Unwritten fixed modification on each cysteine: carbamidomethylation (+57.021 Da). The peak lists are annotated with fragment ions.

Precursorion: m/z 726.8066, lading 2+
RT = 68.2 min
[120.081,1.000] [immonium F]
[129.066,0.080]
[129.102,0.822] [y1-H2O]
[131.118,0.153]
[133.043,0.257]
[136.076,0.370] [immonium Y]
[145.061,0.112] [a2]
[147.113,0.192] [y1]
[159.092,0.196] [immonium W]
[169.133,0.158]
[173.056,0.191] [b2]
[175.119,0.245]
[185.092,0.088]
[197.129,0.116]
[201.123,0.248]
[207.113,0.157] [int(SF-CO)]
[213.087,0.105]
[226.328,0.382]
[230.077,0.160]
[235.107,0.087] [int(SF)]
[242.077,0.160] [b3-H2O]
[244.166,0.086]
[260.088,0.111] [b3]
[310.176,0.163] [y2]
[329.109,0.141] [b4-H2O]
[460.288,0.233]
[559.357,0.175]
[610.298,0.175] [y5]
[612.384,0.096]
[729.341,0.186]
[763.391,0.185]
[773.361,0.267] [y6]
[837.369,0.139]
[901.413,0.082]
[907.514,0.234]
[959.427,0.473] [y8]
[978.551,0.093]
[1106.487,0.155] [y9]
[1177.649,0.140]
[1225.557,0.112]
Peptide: DGSSFGEYGGWYK (high)
Mods: none
Chemical formula: C67H85N15O22
Monoisotopic mass: 1451.5994 Da
Explained intensity: 56%
Bond coverage: 8 of 12
Observed mass: 1451.599 Da
Likely also present: DLKQEDFQLLCPDGTKKPVTEFATCHLAQAPNHVVVSR, 6+, precursor 725.70. Ions: y1 175.119, y4 460.288, y5 559.357, b6 729.341, y8 907.514, y9 978.551, y11 1177.649

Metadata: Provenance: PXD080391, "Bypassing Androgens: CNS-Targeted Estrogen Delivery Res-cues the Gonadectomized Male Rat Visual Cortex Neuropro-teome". Sample organism: Rattus norvegicus. Sample details: strain: Brown Norway; material: visual cortex. The peptides come from proteins digested with trypsin. Acquisition instrument: Orbitrap Exploris 480.